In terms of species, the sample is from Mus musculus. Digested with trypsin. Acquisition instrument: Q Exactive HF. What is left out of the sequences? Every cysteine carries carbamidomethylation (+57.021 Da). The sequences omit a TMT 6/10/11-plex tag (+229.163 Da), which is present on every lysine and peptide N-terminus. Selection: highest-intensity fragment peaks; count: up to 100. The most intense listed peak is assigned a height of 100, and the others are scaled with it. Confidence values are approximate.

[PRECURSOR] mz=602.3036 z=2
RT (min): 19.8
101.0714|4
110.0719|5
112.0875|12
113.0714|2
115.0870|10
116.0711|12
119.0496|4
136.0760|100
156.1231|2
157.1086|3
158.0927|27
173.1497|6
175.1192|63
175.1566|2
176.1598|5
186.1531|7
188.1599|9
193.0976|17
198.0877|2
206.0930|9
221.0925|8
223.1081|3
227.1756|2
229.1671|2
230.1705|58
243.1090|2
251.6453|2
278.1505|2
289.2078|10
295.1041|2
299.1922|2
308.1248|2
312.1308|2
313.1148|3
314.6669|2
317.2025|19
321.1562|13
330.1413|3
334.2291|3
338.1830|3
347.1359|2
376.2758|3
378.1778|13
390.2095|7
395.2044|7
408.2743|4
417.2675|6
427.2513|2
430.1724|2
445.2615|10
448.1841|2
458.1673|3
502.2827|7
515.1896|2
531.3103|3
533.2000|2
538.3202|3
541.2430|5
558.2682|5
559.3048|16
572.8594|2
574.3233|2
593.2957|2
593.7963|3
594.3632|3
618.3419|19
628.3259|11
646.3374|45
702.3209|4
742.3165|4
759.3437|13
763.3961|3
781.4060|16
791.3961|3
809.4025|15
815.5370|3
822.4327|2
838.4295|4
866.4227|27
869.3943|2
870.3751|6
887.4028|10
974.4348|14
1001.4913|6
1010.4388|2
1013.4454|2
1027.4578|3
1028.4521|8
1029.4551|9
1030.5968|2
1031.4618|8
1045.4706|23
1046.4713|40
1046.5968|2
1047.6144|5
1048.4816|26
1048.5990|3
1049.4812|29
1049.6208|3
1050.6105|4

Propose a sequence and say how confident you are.
1. SQGGSYGYR (99%)

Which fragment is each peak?
136.0760 imm(Y), 175.1192 y1, 230.1705 cleaved tag, 646.3374 b5, 866.4227 b7, 158.0927 y1-NH3, 618.3419 a5, 317.2025 b1, 193.0976 internal YG-CO, 559.3048 b4, 781.4060 a6, 809.4025 b6, 321.1562 y2-NH3, 378.1778 y3-NH3, 759.3437 y7, 112.0875 imm(R-NH3), 628.3259 b5-H2O, 887.4028 y8, 289.2078 a1, 445.2615 b2, 221.0925 internal YG, 395.2044 y3, 502.2827 b3, 417.2675 a2, 870.3751 y8-NH3, 558.2682 y4, 541.2430 y4-NH3, 101.0714 imm(Q), 838.4295 a7, 742.3165 y7-NH3, 702.3209 y6, 791.3961 b6-H2O, 330.1413 internal QGGS, 157.1086 y1-H2O, 338.1830 y2, 531.3103 a4, 243.1090 internal QGG, 308.1248 internal GSY, 869.3943 y8-H2O, 427.2513 b2-H2O, 593.2957 prec-H2O(2+)

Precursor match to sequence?
Calculated m/z 602.3014 implies an error of +3.6 ppm.

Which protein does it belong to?
Cold-inducible RNA-binding protein (Cirbp, P60824), residues 146 to 154.